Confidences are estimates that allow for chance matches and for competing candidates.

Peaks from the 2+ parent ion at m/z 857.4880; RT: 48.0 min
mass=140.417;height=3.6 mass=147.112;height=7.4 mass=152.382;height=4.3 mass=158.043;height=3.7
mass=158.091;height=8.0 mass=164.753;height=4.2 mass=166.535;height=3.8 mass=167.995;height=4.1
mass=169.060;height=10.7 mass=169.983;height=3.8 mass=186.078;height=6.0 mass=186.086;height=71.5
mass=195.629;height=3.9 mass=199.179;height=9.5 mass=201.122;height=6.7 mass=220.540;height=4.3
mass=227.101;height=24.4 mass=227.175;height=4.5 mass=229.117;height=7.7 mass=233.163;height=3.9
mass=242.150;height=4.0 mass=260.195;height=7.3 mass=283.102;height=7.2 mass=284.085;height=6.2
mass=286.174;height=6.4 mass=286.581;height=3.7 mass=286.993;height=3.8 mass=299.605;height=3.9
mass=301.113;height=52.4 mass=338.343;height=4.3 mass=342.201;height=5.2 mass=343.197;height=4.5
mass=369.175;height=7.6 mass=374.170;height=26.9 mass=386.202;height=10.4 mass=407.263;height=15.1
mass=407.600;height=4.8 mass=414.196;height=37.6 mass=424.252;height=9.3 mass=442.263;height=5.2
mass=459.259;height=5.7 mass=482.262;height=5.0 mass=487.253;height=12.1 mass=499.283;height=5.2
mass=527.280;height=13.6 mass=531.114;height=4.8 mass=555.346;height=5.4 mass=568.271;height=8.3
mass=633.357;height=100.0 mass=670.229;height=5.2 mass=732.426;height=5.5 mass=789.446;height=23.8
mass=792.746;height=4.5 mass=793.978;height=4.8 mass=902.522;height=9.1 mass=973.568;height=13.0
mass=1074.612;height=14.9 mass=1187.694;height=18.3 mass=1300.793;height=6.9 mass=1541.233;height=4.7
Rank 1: NADIIITALGVPEFLK [0.99]
Modifications: none
Elemental formula: C80H132N18O23
Calculated monoisotopic mass: 1712.9713 Da
Share of listed intensity explained: 79%
Backbone bonds with an ion: 13 of 15
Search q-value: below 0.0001
Protein: Bifunctional protein FolD (folD, A5FNE3)
Position in protein: 204-219
Species: Flavobacterium johnsoniae
Neutral mass: 1712.961 Da
Residues whose order the peaks leave open: N1-A2, P12-E13
Interpreted peaks:
147.112,y1
260.195,y2
407.263,y3
633.357,y5
732.426,y6
789.446,y7
902.522,y8
973.568,y9
1074.612,y10
1187.694,y11
186.086,b2
301.113,b3
414.196,b4
527.280,b5
169.060,b2-17
283.102,b3-18
284.085,b3-17
158.091,a2
386.202,a4
499.283,a5
199.179,internal II-28
201.122,internal DI-28
227.101,internal PE
227.175,internal II
229.117,internal DI
242.150,internal ALG
286.174,internal ITA
342.201,internal DII
343.197,internal TALG
374.170,internal PEF
487.253,internal PEFL

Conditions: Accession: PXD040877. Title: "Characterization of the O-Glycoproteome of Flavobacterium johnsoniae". The origin of the sample is Flavobacterium johnsoniae UW101. Experimental condition: strain: UW101; material: soluble fraction; extract: SDS-PAGE gel bands, trypsin digest. Digested with trypsin. Instrument = Orbitrap Fusion Lumos.